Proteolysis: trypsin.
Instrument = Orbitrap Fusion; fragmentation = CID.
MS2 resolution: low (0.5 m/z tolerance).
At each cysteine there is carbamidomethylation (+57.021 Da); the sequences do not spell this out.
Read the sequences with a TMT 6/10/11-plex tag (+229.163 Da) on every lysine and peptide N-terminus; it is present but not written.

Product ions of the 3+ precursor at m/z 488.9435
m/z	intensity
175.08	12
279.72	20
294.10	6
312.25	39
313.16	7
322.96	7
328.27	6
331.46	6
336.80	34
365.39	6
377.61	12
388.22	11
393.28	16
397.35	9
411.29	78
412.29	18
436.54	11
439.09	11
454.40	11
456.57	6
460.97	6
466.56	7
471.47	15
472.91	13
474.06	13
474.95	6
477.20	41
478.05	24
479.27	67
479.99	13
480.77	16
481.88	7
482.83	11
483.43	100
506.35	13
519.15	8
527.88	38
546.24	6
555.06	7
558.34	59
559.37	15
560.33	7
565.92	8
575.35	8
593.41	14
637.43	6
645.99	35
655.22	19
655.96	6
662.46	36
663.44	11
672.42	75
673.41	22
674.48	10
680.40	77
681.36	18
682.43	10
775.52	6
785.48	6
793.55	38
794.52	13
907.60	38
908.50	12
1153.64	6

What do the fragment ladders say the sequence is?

From precursor m/z 488.9435 and charge 3+, the neutral mass comes to 1463.809 Da.

y ladder, starting at 19.018 for water plus a proton, read from the C-terminus:
y1 175.08: +156.06 = R
y2 312.25: +137.17 = H
y3 411.29: +99.04 = V
y4 558.34: +147.05 = F
y5 672.42: +114.08 = N
y6 785.48: +113.06 = L/I
Gap between the last y ion and the whole peptide (MH+): 679.34 = residues left unassigned

b series, read from the N-terminus, beginning at a proton (1.007):
b2 506.35: +505.34 = a gap consistent with E + F, or E + M(+15.99), or L/I + Y, after taking off the terminal +229.16
b3 593.41: +87.06 = S
b4 680.40: +86.99 = S
b5 793.55: +113.15 = L/I
b6 907.60: +114.05 = N
b8 1153.64: +246.04 = a gap consistent with D + M, or F + V, or M(+15.99) + V
Spacing between the final b ion and MH+ minus water: 293.17 = a gap consistent with H + R

From these steps alone: [gap 505.34]SSLNFVHR. Each L may be isoleucine.

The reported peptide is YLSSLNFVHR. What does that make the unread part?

(tmt)-YL accounts for the 505.34 gap (calc. 505.310).
Total: 1463.809 Da calculated, 1463.809 Da from the precursor.

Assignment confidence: very strong, 99%
Marked peaks:
175.08 y1
279.72 y4++
312.25 y2
336.80 y5++
365.39 a1
388.22 b5-H2O++
393.28 b1 or y6++
397.35 b5++
411.29 y3
412.29 y3 13C
454.40 b6++
471.47 y8-H2O++
506.35 b2
527.88 b7++
558.34 y4
559.37 y4 13C
575.35 b3-H2O
593.41 b3
645.99 b9++
662.46 b4-H2O
663.44 b4-H2O 13C
672.42 y5
673.41 y5 13C
680.40 b4
681.36 b4 13C
775.52 b5-H2O
785.48 y6
793.55 b5
794.52 b5 13C
907.60 b6
908.50 b6 13C
1153.64 b8